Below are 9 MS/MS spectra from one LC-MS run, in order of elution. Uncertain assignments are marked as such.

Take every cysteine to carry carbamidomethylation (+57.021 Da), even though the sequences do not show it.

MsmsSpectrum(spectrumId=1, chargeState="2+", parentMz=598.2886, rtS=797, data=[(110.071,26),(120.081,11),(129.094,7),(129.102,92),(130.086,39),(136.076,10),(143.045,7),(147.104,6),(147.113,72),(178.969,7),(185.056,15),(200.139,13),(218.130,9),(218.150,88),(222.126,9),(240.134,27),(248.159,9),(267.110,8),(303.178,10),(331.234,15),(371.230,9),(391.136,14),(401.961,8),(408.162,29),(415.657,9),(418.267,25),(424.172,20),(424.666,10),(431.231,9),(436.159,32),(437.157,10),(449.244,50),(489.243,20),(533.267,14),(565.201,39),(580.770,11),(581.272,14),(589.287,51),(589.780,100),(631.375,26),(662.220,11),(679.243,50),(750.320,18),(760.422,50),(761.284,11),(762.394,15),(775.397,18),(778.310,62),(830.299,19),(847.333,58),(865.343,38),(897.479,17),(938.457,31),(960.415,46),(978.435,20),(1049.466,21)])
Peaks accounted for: 147.113 = y1 +K, 218.150 = y2 +A, 331.234 = y3 +L, 418.267 = y4 +S, 631.375 = y6 +NV, 760.422 = y7 +E, 897.479 = y8 +H, 449.244 = y8^2, 185.056 = b2 +SN[Ammonia-loss], 436.159 = b4 +NH, 565.201 = b5 +E, 679.243 = b6 +N, 778.310 = b7 +V, 865.343 = b8 +S, 978.435 = b9 +L, 1049.466 = b10 +A, 129.102 = y1-H2O, 130.086 = y1-NH3, 200.139 = y2-H2O, 662.220 = b6-NH3, 761.284 = b7-NH3, 847.333 = b8-H2O, 424.172 = b8-H2O^2, 424.666 = b8-NH3^2, 960.415 = b9-H2O, 408.162 = a4, 750.320 = a7, 589.287 = precursor-H2O^2, 589.780 = precursor-NH3^2, 267.110 = internal HE, 371.230 = internal VSLA, 110.071 = immonium H
Best hit: SN[Ammonia-loss]NHENVSLAK
Assignment confidence: 60%
Next best: SNN[Ammonia-loss]HENVSLAK (15%); none of these (25%)

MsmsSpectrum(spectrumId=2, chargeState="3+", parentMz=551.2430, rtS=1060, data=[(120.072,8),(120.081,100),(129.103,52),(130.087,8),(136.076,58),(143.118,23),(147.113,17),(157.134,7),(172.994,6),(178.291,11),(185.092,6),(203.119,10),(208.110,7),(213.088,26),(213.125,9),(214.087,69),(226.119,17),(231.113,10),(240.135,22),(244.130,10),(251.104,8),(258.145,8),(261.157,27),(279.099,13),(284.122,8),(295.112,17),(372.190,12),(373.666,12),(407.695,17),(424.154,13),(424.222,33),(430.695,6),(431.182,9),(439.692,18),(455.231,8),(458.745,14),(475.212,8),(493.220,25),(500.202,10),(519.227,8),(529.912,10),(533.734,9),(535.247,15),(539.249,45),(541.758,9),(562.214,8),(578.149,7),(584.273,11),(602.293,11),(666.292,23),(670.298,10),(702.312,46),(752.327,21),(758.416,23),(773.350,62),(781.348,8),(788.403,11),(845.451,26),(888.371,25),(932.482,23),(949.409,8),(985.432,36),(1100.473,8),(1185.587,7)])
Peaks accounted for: 147.113 = y1 +K, 261.157 = y2 +N, 424.222 = y3 +Y, 539.249 = y4 +D, 702.312 = y5 +Y, 773.350 = y6 +A, 888.371 = y7 +D, 985.432 = y8 +P, 493.220 = y8^2, 752.327 = y12^2, 295.112 = b2 +FM[Oxidation], 424.154 = b3 +E, 666.292 = b5 +KN, 439.692 = b7^2 +PD, 949.409 = b8 +A, 475.212 = b8^2, 129.103 = y1-H2O, 130.087 = y1-NH3, 244.130 = y2-NH3, 670.298 = y11-NH3^2, 231.113 = b2-CH4SO, 602.293 = b5-CH4SO, 373.666 = b6-NH3^2, 431.182 = b7-NH3^2, 185.092 = internal PD-CO, 213.088 = internal PD, 240.135 = internal EK-H2O, 251.104 = internal YD-CO, 258.145 = internal EK, 279.099 = internal YD, 372.190 = internal EKN, 519.227 = internal M[Oxidation]EKN, 562.214 = internal PDAYD, 120.081 = immonium F, 136.076 = immonium Y
Best hit: FM[Oxidation]EKNPDAYDYNK selected as M+1
Assignment confidence: 99%
Next best: none close

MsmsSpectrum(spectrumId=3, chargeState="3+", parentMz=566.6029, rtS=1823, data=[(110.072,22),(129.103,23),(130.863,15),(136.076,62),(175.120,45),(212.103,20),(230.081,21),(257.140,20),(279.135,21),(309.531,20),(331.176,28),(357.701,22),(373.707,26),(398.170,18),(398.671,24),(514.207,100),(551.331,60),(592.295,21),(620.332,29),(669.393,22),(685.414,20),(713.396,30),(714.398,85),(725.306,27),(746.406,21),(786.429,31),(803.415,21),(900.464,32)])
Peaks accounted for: 175.120 = y1 +R, 551.331 = y4 +FTK, 714.398 = y5 +Y, 357.701 = y5^2, 900.464 = y7 +DA, 514.207 = b4, 725.306 = b6 +PN, 398.671 = b7^2 +A, 257.140 = a2, 212.103 = internal PN, 398.170 = internal DPNA, 110.072 = immonium H, 136.076 = immonium Y
Best hit: HFNDPNADAYFTKR selected as M+2
Assignment confidence: 90%
Next best: none close

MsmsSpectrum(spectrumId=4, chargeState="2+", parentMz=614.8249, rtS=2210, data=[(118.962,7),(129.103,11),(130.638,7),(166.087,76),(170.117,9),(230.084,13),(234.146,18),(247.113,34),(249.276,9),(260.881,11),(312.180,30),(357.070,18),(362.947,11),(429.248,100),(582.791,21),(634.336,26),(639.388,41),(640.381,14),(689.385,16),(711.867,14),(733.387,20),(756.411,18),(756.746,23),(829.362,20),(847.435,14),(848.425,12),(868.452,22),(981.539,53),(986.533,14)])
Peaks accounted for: 429.248 = y4, 639.388 = y6 +PL, 868.452 = y8 +ND, 981.539 = y9 +L, 247.113 = b2 +VM[Oxidation], 129.103 = y1-H2O
Best hit: VM[Oxidation]LNDPLPGQK selected as M+1
Assignment confidence: 90%
Next best: none close

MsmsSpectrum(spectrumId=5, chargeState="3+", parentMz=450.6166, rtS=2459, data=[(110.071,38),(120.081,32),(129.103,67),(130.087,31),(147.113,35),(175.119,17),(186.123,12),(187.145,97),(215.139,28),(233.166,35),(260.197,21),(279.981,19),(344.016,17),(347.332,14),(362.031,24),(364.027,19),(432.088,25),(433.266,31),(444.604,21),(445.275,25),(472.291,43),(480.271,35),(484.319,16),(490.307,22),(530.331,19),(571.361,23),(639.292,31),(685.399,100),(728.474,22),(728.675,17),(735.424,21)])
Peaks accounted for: 147.113 = y1 +K, 260.197 = y2 +L, 187.145 = y3^2 +L, 728.474 = y6 +NIQ, 433.266 = y7^2 +H, 484.319 = b4, 735.424 = b6 +HN, 129.103 = y1-H2O, 130.087 = y1-NH3, 480.271 = b8-NH3^2, 444.604 = precursor-NH3^3, 110.071 = immonium H
Best hit: KELLHNIQLLK selected as M+1
Assignment confidence: 99%
Next best: none close

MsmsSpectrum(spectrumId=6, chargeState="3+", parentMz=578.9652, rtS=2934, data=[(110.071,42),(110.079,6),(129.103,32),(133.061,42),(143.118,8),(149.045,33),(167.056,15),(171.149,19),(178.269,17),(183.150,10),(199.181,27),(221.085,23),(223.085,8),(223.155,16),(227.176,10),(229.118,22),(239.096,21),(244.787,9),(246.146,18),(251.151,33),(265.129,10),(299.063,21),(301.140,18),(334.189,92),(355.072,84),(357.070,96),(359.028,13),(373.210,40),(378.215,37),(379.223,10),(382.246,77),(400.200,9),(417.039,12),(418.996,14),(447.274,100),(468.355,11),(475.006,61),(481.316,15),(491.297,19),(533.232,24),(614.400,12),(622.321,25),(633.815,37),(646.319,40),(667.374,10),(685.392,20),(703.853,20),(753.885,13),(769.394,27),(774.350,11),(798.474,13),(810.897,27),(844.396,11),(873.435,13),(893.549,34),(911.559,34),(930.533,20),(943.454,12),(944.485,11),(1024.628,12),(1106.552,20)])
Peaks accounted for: 373.210 = y3 +PEK, 251.151 = y4^2 +K, 622.321 = y10^2, 703.853 = y11^2 +Y, 810.897 = y13^2 +DV, 229.118 = b2 +ID, 129.103 = y1-H2O, 110.071 = immonium H
Best hit: IDVYHYDVDIKPEK selected as M+1
Assignment confidence: 80%
Next best: none of these (20%)

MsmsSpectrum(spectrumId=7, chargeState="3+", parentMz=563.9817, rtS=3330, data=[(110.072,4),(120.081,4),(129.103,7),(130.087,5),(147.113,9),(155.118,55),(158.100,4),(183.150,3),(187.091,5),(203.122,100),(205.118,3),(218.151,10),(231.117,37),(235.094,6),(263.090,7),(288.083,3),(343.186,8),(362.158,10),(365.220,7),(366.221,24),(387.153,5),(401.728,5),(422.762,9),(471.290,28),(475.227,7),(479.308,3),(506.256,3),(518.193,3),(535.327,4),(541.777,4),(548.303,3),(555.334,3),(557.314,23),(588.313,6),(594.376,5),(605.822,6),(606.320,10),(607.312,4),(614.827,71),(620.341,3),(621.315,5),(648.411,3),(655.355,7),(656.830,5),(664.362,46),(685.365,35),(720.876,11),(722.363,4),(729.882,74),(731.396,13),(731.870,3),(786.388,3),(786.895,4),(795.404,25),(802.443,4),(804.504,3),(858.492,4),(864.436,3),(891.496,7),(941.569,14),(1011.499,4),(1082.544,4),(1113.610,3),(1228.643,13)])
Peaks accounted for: 475.227 = y4, 588.313 = y5 +I, 685.365 = y6 +P, 343.186 = y6^2, 620.341 = b5, 891.496 = b8 +VTA, 802.443 = b7-H2O, 401.728 = b7-H2O^2
Best hit: KNIYTVTALPIGNER selected as M+1
Assignment confidence: 55%
Next best: none of these (45%)

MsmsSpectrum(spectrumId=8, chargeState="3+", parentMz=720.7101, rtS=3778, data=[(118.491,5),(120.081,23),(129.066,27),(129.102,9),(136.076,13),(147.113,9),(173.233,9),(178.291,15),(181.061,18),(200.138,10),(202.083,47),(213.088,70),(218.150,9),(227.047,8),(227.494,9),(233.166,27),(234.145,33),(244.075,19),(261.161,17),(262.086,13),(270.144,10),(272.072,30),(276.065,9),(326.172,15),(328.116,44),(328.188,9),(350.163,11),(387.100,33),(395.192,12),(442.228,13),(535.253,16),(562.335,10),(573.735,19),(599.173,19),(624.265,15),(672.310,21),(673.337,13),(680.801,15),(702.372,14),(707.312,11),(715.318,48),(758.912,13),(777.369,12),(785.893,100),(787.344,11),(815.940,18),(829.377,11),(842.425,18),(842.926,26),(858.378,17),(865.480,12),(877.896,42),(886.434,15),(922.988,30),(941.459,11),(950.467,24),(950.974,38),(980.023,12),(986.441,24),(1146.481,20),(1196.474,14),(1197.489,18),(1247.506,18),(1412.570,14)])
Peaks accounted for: 147.113 = y1 +K, 702.372 = y12^2, 758.912 = y13^2 +I, 815.940 = y14^2 +N, 865.480 = y15^2 +V, 922.988 = y16^2 +D, 202.083 = b2 +SN, 129.102 = y1-H2O
Best hit: SNIDVNINSQEEVVKLTEK selected as M+1
Assignment confidence: 90%
Next best: none close

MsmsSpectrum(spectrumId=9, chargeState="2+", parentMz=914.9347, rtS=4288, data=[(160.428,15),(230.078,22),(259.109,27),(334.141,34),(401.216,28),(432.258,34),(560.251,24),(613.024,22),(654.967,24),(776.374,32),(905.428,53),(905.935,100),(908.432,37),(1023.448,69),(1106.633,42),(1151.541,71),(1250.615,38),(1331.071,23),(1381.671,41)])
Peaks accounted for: 432.258 = y4, 908.432 = y8, 1023.448 = y9 +D, 1151.541 = y10 +K, 1250.615 = y11 +V, 1381.671 = y12 +M, 776.374 = y14^2 +GI, 334.141 = b3 +EFG, 259.109 = b2-H2O, 560.251 = b5-H2O, 905.428 = precursor-H2O^2, 905.935 = precursor-NH3^2
Best hit: EFGIMVKDEMTDVTGR selected as M+1
Assignment confidence: 99%
Next best: none close

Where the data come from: The origin of the sample is Homo sapiens. Experimental condition: strain: RPMI8226; material: myeloma cell line immunoprecipitate; genotype: transfected with HA-EZH2 plasmid; treatment: anti-HA immunoprecipitation (bait HA-EZH2); extract: anti-HA immunoprecipitate, SDS-PAGE gel band, trypsin digest. The peptides come from proteins digested with trypsin. Instrument: LTQ Orbitrap; fragmentation: HCD.